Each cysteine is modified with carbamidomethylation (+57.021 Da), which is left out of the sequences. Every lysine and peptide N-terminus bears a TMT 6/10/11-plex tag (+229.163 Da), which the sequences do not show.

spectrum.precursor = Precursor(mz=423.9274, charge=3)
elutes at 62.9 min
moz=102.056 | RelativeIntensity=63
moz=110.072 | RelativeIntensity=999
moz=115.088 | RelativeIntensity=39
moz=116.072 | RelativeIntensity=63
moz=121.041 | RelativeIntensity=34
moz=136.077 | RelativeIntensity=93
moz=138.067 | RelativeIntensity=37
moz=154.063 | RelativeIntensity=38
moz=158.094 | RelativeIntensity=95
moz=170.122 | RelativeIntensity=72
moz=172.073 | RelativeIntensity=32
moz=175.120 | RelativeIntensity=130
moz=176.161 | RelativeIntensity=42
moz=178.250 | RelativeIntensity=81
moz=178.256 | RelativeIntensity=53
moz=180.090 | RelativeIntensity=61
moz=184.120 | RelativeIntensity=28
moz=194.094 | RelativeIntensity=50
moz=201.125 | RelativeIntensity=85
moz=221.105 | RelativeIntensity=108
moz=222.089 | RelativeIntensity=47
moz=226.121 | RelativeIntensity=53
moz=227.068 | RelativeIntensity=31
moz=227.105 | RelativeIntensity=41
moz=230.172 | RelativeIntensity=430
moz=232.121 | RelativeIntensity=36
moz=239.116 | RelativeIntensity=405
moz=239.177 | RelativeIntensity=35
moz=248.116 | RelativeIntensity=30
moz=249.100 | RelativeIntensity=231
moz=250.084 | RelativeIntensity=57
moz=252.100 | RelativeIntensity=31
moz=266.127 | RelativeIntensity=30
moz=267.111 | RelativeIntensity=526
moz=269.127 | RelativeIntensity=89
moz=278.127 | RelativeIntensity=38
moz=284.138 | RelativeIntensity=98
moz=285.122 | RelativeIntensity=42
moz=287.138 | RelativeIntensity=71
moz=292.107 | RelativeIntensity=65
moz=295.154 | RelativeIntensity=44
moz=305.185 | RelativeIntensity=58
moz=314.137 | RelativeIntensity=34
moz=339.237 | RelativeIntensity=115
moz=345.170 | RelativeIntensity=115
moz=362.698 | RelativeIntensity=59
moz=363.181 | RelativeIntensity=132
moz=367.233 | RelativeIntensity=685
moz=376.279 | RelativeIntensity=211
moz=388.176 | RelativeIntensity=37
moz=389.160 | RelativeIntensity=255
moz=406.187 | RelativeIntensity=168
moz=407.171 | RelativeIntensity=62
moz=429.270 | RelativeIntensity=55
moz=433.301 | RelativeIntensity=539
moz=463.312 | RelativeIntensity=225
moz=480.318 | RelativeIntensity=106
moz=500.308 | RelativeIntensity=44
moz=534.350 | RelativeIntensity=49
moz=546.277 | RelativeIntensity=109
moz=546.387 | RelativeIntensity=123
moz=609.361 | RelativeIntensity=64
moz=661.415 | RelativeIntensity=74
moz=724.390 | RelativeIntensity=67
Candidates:
1. HIEN[Deamidated]IGK (prob. 99%)
Elemental formula: C51[13C]8H98N12[15N]2O16
Calculated monoisotopic mass: 1268.7494 Da
Intensity explained: 45%
Protein: Formate--tetrahydrofolate ligase 1 (fhs1, Q251P8)
Observed mass: 1268.760 Da
Fragment annotation:
- H immonium, 110.07
- b1, 367.23
- y2, 433.30
- cleaved tag, 230.17
- y1, 376.28
- y3, 546.39
- a1, 339.24
- b2, 480.32
- y4, 661.42
- b4, 724.39
- b3, 609.36
- E immonium, 102.06
- b4^2, 362.70
- b3^2, 305.19
- b1^2, 184.12

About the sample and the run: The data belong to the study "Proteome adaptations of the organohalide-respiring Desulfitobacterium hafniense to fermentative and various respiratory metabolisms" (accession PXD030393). The sample was sourced from Desulfitobacterium hafniense DCB-2. Sample conditions: strain: DCB-2; material: cells; extract: OFF-Gel peptide fraction; fraction: 05. Protease used: trypsin. Instrument: Orbitrap Fusion Lumos; fragmentation: HCD.